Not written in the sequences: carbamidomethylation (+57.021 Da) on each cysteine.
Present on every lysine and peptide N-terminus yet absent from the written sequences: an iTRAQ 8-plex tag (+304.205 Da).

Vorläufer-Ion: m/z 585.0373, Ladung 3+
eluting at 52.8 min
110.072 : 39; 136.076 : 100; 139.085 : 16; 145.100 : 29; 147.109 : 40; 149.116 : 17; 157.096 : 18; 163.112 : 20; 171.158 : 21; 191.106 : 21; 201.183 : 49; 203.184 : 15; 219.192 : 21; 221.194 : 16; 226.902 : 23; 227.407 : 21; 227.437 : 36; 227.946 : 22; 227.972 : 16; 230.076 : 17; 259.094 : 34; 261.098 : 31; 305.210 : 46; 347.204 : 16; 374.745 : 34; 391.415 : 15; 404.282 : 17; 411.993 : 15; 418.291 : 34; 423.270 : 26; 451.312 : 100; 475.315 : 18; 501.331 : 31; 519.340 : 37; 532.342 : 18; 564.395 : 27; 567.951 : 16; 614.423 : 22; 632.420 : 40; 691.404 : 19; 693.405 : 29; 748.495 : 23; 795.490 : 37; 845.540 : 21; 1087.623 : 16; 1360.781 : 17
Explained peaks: {"y1": 451.312, "y2": 564.395, "y4": 748.495, "y4++": 374.745, "y5": 845.540, "y5++": 423.270, "b1": 418.291, "b2": 519.340, "b3": 632.420, "b4": 795.490, "b2-H2O": 501.331, "b3-H2O": 614.423, "imm Y": 136.076, "cleaved tag": 305.210}
Candidates:
#1 LTIYIPPSIK - high
Calculated monoisotopic mass: 1752.1011 Da | Error: -6.3 ppm | Share of listed intensity explained: 45% | Bond coverage: 8 of 9 | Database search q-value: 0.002

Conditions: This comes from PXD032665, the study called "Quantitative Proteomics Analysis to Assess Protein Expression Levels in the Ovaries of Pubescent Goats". Source species: Capra hircus. Conditions of this sample: strain: Anhui white goat; material: ovary; itraq mix: prepubertal and pubertal ovaries. Digestion: trypsin. Instrument of acquisition: Q Exactive HF.